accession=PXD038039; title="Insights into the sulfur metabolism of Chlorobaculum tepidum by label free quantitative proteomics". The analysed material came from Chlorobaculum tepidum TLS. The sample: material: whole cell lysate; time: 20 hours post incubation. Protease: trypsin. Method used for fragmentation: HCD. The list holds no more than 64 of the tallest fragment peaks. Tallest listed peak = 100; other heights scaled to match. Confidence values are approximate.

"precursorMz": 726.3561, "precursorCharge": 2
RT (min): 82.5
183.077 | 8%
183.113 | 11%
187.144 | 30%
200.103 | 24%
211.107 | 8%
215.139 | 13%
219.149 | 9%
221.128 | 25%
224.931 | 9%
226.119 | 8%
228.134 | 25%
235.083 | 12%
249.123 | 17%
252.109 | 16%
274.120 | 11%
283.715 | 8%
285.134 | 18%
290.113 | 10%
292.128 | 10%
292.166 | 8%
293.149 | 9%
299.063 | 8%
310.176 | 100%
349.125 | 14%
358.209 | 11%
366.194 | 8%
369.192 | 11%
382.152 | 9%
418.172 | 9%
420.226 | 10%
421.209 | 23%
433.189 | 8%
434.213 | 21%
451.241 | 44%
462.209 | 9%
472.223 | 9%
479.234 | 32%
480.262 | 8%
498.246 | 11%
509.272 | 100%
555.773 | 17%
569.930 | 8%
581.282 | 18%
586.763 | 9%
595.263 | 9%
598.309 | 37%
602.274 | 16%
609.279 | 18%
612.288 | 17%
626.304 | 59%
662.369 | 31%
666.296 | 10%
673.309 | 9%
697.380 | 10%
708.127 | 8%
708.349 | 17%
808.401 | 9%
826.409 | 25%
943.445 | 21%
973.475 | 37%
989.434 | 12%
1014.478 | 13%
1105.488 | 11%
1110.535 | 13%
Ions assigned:
y2 +YK 310.18
y4 +AQ 509.27
y6 +VW[Dioxidation] 826.41
y7 +F 973.48
y8 +H 1110.54
y8²⁺ 555.77
b2 +LN 228.13
b4 +NH 479.23
b5 +F 626.30
b7 +VW[Dioxidation] 943.45
b7²⁺ 472.22
b8 +A 1014.48
y2-H2O 292.17
y2-NH3 293.15
y3-H2O 420.23
y3-NH3 421.21
b2-NH3 211.11
b4-NH3 462.21
b5-NH3 609.28
b6-NH3 708.35
a4 451.24
a5 598.31
internal AQ 200.10
internal NH 252.11
internal HF 285.13
internal W[Dioxidation]A 290.11
internal QY 292.13
internal W[Dioxidation]AQ 418.17
internal NHFV 498.25
internal HFVW[Dioxidation] 602.27
Best candidate: LNNHFVW[Dioxidation]AQYK (highly likely)
Modifications: dioxidation on W7
Elemental formula: C68H94N18O18
Theoretical neutral mass: 1450.6993 Da
Share of listed intensity explained: 64%
Source protein: Uncharacterized protein (CT1804, Q8KBI3)
Location: 330-340
Measured neutral mass: 1450.698 Da
Residues whose order the peaks leave open: L1-N2, V6-W7, Y10-K11